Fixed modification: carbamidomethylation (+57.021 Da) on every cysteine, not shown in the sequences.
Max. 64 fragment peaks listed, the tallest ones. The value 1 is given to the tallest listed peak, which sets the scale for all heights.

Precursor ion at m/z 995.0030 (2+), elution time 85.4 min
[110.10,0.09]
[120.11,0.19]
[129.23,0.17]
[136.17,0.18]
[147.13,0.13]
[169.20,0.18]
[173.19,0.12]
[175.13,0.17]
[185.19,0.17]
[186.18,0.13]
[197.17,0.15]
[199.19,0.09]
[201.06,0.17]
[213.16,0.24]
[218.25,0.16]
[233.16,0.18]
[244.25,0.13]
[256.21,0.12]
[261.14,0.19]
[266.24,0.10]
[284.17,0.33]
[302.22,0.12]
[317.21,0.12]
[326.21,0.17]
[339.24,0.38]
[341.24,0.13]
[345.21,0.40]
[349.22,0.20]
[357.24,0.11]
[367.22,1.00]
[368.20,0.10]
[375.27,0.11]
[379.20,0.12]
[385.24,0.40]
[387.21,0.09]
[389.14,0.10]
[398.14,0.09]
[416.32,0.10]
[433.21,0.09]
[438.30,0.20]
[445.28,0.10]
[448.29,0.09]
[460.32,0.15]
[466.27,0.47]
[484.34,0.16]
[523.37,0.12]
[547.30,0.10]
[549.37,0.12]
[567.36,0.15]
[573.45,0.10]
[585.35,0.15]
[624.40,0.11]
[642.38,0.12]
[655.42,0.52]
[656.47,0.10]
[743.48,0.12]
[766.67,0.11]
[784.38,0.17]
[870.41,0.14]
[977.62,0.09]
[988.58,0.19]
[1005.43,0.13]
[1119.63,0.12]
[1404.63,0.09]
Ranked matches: {"(+26.02)-EGATVTGLDMGFEPLQVAK": 0.90}
Modifications: an acetaldehyde adduct on the N-terminus; Mass error: -0.5 ppm
Marked peaks:
[110.10,0.09] ?
[120.11,0.19] imm. F
[129.23,0.17] y1-18
[136.17,0.18] ?
[147.13,0.13] y1
[169.20,0.18] ?
[173.19,0.12] ?
[175.13,0.17] ?
[185.19,0.17] a2
[186.18,0.13] ?
[197.17,0.15] ?
[199.19,0.09] ?
[201.06,0.17] ?
[213.16,0.24] b2
[218.25,0.16] y2
[233.16,0.18] ?
[244.25,0.13] ?
[256.21,0.12] a3
[261.14,0.19] ?
[266.24,0.10] b3-18
[284.17,0.33] b3
[302.22,0.12] ?
[317.21,0.12] y3
[326.21,0.17] ?
[339.24,0.38] ?
[341.24,0.13] ?
[345.21,0.40] ?
[349.22,0.20] ?
[357.24,0.11] a4
[367.22,1.00] b4-18
[368.20,0.10] b4-18 13C
[375.27,0.11] ?
[379.20,0.12] ?
[385.24,0.40] b4
[387.21,0.09] ?
[389.14,0.10] ?
[398.14,0.09] ?
[416.32,0.10] ?
[433.21,0.09] ?
[438.30,0.20] ?
[445.28,0.10] y4
[448.29,0.09] ?
[460.32,0.15] ?
[466.27,0.47] b5-18
[484.34,0.16] b5
[523.37,0.12] ?
[547.30,0.10] ?
[549.37,0.12] ?
[567.36,0.15] b6-18
[573.45,0.10] ?
[585.35,0.15] b6
[624.40,0.11] b7-18
[642.38,0.12] b7
[655.42,0.52] y6
[656.47,0.10] y6 13C
[743.48,0.12] ?
[766.67,0.11] ?
[784.38,0.17] y7
[870.41,0.14] b9
[977.62,0.09] ?
[988.58,0.19] y9
[1005.43,0.13] ?
[1119.63,0.12] y10
[1404.63,0.09] y13

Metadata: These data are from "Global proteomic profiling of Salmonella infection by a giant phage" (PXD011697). Experimental condition: organism: Salmonella enterica serovar Typhimurium; material: cells; medium: M9CA medium with glucose. Digested with trypsin. Mass spectrometer: Orbitrap Fusion Lumos. Low-resolution MS/MS; allow 0.5 m/z on fragment masses.